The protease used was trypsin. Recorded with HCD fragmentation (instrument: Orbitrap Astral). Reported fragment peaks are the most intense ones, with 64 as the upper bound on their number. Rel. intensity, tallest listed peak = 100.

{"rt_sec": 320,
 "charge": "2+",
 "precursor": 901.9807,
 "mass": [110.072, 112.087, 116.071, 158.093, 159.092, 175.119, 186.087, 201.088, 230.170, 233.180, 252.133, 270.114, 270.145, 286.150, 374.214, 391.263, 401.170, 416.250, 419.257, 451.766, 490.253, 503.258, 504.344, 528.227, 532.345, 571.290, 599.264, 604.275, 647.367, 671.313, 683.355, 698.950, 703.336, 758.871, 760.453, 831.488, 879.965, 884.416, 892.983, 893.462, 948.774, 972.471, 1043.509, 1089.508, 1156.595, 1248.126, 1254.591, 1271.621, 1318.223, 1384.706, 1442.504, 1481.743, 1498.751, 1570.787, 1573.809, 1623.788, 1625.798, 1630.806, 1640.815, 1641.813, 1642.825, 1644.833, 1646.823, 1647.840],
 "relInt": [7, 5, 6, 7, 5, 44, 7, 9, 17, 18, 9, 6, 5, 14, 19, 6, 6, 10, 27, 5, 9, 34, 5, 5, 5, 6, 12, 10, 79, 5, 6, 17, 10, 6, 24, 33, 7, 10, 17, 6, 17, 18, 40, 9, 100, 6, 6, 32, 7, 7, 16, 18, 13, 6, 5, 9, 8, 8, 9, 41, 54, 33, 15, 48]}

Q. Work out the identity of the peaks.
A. 175.119: y1 +R | 374.214: y3 +AQ | 503.258: y4 +E | 703.336: y6 +AE | 972.471: y9 +APT | 1043.509: y10 +A | 1156.595: y11 +L | 1271.621: y12 +D | 1384.706: y13 +L | 419.257: b1 +[TMTpro]-N | 532.345: b2 +L | 647.367: b3 +D | 760.453: b4 +L | 831.488: b5 +A | 158.093: y1-NH3 | 286.150: y2-NH3 | 884.416: y8-NH3 | 1254.591: y12-NH3 | 391.263: a1 | 504.344: a2 | 892.983: p-H2O^2+ | 893.462: p-NH3^2+ | 201.088: internal AE | 252.133: internal APT-H2O | 270.145: internal APT | 401.170: internal AEEA | 528.227: internal PTAEE | 599.264: internal PTAEEA | 112.087: imm. R-NH3

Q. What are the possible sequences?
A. [TMTpro]-NLDLAAPTAEEAQR, very strong

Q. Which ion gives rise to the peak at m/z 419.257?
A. The m/z 419.257 peak is b1, meaning the first residue (N), charge 1+.

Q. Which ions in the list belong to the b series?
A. b1, b2, b3, b4 and b5.

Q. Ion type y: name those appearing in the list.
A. y1, y3, y4, y6, y9, y10, y11, y12 and y13.